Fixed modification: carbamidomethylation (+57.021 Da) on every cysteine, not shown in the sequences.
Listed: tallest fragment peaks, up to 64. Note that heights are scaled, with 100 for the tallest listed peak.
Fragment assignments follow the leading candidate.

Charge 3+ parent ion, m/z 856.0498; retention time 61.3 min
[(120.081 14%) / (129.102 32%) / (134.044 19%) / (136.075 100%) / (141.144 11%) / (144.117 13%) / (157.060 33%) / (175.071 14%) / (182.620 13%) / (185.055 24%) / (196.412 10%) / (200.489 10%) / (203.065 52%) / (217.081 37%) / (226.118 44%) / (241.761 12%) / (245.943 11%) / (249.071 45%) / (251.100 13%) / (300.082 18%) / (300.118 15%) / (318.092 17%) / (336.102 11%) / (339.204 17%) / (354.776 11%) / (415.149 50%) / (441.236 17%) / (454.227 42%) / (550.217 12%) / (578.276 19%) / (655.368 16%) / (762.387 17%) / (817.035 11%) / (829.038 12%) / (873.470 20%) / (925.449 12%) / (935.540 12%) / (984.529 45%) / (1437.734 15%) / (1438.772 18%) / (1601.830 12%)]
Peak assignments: 134.044 -> y1 | 249.071 -> y2 | 336.102 -> y3 | 441.236 -> b3 | 655.368 -> b5 | 984.529 -> b9 | 1437.734 -> b13 | 318.092 -> y3-H2O | 300.118 -> internal DPS | 454.227 -> internal PQLD | 120.081 -> F immonium | 136.075 -> Y immonium
First choice: RFHTLSGGKPQLDPSDDYTDSDD
Conf.: probable
Mods: none
Molecular formula: C108H160N30O43
Monoisotopic mass: 2565.1256 Da
Share of listed intensity explained: 38%
Bond coverage: 7 of 22
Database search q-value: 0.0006
From protein: Macrodomain Ori protein (PMI3296, B4F1T7)
Protein's organism: Proteus mirabilis
Residues whose order the peaks leave open: R1-H3, T4-L5, S6-K9, P10-D13, P14-D20

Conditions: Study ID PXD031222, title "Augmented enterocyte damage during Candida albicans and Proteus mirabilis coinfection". Species in the dataset: Candida albicans and Proteus mirabilis HI4320. enzyme=trypsin. The instrument used was Q Exactive HF.